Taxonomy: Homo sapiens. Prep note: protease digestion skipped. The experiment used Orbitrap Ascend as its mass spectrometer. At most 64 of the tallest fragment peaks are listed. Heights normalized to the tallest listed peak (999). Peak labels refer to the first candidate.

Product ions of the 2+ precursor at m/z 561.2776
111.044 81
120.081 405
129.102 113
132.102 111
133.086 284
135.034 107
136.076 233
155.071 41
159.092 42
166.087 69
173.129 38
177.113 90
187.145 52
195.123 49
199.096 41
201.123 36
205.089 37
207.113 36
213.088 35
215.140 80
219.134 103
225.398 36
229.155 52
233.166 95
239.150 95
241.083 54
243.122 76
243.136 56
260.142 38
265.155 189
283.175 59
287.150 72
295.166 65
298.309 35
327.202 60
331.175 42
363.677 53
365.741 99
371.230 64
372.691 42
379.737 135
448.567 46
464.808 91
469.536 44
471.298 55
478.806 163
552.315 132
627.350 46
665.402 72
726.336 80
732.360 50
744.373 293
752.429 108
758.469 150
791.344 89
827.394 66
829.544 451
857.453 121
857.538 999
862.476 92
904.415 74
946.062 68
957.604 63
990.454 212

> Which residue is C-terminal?
Residue: leucine or isoleucine (L/I).

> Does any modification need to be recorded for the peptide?
Yes, the peptide has cyclisation to pyroglutamate on the N-terminus.

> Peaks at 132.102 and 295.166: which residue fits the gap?
Measured gap 163.064 versus residue mass 163.063: a match to tyrosine (Y).

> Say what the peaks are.
mz,ion
132.10,y1
136.08,imm(Y)
213.09,a2
241.08,b2
295.17,y2
363.68,b6²⁺
552.32,y4
665.40,y5
726.34,b6
752.43,y6
827.39,b7
990.45,b8

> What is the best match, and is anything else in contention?
(pyro)-QEESLRTYL
Probability: 99%

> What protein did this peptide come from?
Eukaryotic translation initiation factor 3 subunit C-like protein (EIF3CL, B5ME19), residues 785 to 793; number of other genes with the same peptide: 1.

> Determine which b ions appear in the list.
b2, b6, b7 and b8.

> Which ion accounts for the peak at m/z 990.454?
Ion b8 is the peak at m/z 990.454: the first 8 residues (QEESLRTY), charge 1+.